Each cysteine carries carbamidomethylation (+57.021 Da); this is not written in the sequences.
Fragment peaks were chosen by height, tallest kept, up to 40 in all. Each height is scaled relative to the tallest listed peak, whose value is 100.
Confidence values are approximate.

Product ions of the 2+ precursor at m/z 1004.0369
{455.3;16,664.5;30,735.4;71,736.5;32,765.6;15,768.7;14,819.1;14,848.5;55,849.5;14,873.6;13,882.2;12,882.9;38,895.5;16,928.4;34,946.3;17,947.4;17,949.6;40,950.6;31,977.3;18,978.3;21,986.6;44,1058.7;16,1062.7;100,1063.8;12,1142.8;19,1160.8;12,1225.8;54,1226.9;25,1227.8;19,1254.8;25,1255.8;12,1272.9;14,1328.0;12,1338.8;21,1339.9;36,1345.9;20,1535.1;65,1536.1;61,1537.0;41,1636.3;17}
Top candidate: NLGSTPVLYLTLANNNFR
Confidence: 99%
Elemental formula: C90H143N25O27
Theoretical neutral mass: 2006.0585 Da
Mass error: +0.4 ppm
Intensity explained: 61%
Cleavages seen: 9 of 17
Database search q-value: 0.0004
Neutral mass: 2006.059 Da
Order taken from the database: L2-T5, P6-V7, N14-R18
Peak annotations: y5 664.5, y6 735.4, y7 848.5, y8 949.6, y9 1062.7, y10 1225.8, y11 1338.8, y13 1535.1, y17²⁺ 947.4, b10 1058.7, b12 1272.9, b5-H2O 455.3, b8-NH3 765.6, b11-NH3 1142.8, b12-H2O 1254.8, y6 13C 736.5, y7 13C 849.5, y9 13C 1063.8, y10 13C 1226.9, y13 13C 1536.1

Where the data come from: Taxon: Populus tremula x Populus alba. The sample: strain: INRA 717-1B4; material: leaf; extract: chitin bead affinity pull-down, SDS-PAGE gel slice in-gel tryptic digest. Cleaved with trypsin. Note that the instrument was LTQ Orbitrap Velos. Expect fragment mass errors of up to 0.5 m/z.